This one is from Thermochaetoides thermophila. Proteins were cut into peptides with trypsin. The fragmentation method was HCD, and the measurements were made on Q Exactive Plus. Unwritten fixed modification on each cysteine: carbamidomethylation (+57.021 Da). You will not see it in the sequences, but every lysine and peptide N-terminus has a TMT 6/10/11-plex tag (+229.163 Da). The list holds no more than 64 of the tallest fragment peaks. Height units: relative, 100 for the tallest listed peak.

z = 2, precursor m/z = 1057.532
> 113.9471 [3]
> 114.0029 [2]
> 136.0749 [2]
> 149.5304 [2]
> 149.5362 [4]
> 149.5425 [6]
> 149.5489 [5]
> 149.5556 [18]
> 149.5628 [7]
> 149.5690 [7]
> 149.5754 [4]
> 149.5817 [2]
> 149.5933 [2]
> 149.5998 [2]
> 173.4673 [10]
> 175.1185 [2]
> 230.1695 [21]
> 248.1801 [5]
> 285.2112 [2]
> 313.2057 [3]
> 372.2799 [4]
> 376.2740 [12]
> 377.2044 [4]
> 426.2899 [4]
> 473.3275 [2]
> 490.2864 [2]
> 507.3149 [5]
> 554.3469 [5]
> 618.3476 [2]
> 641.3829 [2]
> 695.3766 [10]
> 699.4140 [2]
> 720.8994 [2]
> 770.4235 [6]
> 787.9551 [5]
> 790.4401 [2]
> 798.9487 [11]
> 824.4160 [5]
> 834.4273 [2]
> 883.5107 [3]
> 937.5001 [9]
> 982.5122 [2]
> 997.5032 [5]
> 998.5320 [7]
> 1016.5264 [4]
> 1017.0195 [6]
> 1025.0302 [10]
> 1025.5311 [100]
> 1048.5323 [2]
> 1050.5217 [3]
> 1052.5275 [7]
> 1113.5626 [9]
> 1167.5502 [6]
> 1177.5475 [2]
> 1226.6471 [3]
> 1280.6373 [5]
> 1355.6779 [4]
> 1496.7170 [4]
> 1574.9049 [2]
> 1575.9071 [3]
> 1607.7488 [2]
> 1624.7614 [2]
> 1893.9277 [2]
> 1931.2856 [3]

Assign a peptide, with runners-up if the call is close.
M(ox)IQSEIDDLEGMMK
Posterior probability: 99%

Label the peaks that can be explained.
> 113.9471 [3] [unknown]
> 114.0029 [2] [unknown]
> 136.0749 [2] [unknown]
> 149.5304 [2] [unknown]
> 149.5362 [4] [unknown]
> 149.5425 [6] [unknown]
> 149.5489 [5] [unknown]
> 149.5556 [18] [unknown]
> 149.5628 [7] [unknown]
> 149.5690 [7] [unknown]
> 149.5754 [4] [unknown]
> 149.5817 [2] [unknown]
> 149.5933 [2] [unknown]
> 149.5998 [2] [unknown]
> 173.4673 [10] [unknown]
> 175.1185 [2] [unknown]
> 230.1695 [21] [cleaved tag]
> 248.1801 [5] [unknown]
> 285.2112 [2] [unknown]
> 313.2057 [3] [unknown]
> 372.2799 [4] [unknown]
> 376.2740 [12] [y1]
> 377.2044 [4] [b1]
> 426.2899 [4] [b2-CH4SO]
> 473.3275 [2] [unknown]
> 490.2864 [2] [b2]
> 507.3149 [5] [y2]
> 554.3469 [5] [b3-CH4SO]
> 618.3476 [2] [b3]
> 641.3829 [2] [b4-CH4SO]
> 695.3766 [10] [y4]
> 699.4140 [2] [unknown]
> 720.8994 [2] [unknown]
> 770.4235 [6] [b5-CH4SO]
> 787.9551 [5] [unknown]
> 790.4401 [2] [unknown]
> 798.9487 [11] [unknown]
> 824.4160 [5] [y5]
> 834.4273 [2] [b5]
> 883.5107 [3] [b6-CH4SO]
> 937.5001 [9] [y6]
> 982.5122 [2] [unknown]
> 997.5032 [5] [unknown]
> 998.5320 [7] [b7-CH4SO]
> 1016.5264 [4] [unknown]
> 1017.0195 [6] [unknown]
> 1025.0302 [10] [unknown]
> 1025.5311 [100] [precursor-CH4SO^2+]
> 1048.5323 [2] [precursor-H2O^2+]
> 1050.5217 [3] [unknown]
> 1052.5275 [7] [y7]
> 1113.5626 [9] [b8-CH4SO]
> 1167.5502 [6] [y8]
> 1177.5475 [2] [b8]
> 1226.6471 [3] [b9-CH4SO]
> 1280.6373 [5] [y9]
> 1355.6779 [4] [b10-CH4SO]
> 1496.7170 [4] [y11]
> 1574.9049 [2] [unknown]
> 1575.9071 [3] [unknown]
> 1607.7488 [2] [b12]
> 1624.7614 [2] [y12]
> 1893.9277 [2] [unknown]
> 1931.2856 [3] [unknown]

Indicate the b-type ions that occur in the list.
b1, b2, b3, b5, b8 and b12.